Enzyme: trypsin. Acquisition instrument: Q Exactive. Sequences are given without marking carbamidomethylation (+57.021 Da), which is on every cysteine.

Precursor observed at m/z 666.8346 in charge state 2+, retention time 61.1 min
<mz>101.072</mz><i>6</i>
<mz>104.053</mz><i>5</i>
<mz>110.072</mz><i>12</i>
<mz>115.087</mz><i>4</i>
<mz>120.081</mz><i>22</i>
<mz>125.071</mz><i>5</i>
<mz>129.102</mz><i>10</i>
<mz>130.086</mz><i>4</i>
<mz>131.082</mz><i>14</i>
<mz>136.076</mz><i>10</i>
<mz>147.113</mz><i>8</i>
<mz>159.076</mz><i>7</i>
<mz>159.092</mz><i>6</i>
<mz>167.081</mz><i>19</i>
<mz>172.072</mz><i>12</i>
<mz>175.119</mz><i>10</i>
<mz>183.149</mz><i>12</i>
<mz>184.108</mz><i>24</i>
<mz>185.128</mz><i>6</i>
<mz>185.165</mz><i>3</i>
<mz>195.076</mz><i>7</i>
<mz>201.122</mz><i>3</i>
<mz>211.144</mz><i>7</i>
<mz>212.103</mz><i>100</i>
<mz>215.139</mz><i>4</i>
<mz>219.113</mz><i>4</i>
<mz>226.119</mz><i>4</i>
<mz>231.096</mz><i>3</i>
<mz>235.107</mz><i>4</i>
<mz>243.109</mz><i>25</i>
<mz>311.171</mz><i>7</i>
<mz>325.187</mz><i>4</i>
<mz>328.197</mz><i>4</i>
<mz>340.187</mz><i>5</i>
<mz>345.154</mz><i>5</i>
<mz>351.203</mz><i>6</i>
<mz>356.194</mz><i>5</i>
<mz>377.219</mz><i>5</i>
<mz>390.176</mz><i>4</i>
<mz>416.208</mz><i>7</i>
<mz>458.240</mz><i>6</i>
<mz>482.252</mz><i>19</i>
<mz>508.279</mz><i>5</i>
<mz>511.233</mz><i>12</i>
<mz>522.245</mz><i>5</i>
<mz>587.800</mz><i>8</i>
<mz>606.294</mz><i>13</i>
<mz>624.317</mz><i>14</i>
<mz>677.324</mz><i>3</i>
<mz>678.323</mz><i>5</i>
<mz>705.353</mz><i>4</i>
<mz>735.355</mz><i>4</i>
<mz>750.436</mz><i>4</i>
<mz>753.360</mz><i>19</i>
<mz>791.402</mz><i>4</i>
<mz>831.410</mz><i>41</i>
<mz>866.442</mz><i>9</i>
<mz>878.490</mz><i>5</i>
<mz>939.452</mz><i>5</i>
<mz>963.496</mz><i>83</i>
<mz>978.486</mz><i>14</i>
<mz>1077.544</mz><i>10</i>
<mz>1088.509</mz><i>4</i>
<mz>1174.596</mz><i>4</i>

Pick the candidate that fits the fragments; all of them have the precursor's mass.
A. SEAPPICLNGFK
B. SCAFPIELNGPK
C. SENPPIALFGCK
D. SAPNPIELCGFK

Best fit: D
Matched fragment ions of the b and y series: 2 for A, 1 for B, 3 for C and 12 for D.

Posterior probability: 0.99
Matched peaks:
mz,ion
963.50,y8
120.08,imm F
753.36,y6
482.25,y8²⁺
624.32,y5
131.08,a2
511.23,y4
129.10,y1-H2O
1077.54,y9
866.44,y7
587.80,y10²⁺
147.11,y1
159.08,b2
351.20,y3
340.19,internal PIE
130.09,y1-NH3
1174.60,y10
325.19,internal NPI
735.36,y6-H2O